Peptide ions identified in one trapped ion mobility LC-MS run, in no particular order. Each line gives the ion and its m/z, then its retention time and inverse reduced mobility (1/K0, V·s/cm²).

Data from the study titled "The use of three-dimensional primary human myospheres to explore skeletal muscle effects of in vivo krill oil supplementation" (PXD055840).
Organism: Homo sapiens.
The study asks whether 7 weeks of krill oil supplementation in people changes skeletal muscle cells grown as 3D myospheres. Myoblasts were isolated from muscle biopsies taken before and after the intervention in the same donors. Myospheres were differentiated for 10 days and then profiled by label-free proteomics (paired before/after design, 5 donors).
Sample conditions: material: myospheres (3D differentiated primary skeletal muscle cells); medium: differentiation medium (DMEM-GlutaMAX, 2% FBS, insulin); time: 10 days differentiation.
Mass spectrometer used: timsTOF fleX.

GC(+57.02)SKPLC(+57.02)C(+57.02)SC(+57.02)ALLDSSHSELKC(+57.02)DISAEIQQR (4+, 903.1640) RT 27.4 min; 1/K0 = 1.044
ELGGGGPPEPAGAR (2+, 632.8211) RT 26.8 min; 1/K0 = 0.907
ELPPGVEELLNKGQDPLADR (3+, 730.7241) RT 35.5 min; 1/K0 = 0.883
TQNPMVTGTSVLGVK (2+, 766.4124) RT 27.5 min; 1/K0 = 0.995
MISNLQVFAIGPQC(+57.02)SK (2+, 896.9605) RT 34.1 min; 1/K0 = 1.088
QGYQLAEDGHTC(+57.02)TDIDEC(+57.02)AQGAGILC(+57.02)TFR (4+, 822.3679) RT 31.8 min; 1/K0 = 0.983
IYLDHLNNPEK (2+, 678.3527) RT 27.5 min; 1/K0 = 0.966
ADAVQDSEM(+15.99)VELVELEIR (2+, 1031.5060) RT 35.2 min; 1/K0 = 1.151
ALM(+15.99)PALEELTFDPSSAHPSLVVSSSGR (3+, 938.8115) RT 34.7 min; 1/K0 = 1.011
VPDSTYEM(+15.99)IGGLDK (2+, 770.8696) RT 23.5 min; 1/K0 = 0.989
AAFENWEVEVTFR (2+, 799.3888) RT 35.7 min; 1/K0 = 1.022
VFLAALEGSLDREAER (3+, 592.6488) RT 33.0 min; 1/K0 = 0.877
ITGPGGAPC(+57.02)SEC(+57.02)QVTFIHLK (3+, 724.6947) RT 27.6 min; 1/K0 = 0.935
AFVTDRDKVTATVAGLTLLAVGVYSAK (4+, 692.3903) RT 41.9 min; 1/K0 = 0.989
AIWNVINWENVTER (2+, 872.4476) RT 39.1 min; 1/K0 = 1.094
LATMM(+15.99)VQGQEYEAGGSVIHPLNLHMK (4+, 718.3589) RT 28.8 min; 1/K0 = 0.909
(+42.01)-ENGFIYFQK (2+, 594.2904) RT 16.2 min; 1/K0 = 0.877
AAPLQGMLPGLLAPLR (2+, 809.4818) RT 41.8 min; 1/K0 = 1.081
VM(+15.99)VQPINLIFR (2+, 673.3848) RT 36.9 min; 1/K0 = 0.935
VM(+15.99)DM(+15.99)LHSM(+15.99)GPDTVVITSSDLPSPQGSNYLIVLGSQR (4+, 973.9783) RT 36.0 min; 1/K0 = 1.078
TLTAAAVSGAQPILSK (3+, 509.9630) RT 26.1 min; 1/K0 = 0.857
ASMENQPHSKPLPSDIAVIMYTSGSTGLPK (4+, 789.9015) RT 32.6 min; 1/K0 = 1.045
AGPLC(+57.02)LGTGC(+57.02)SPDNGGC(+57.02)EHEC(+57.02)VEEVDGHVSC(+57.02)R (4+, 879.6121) RT 22.2 min; 1/K0 = 0.991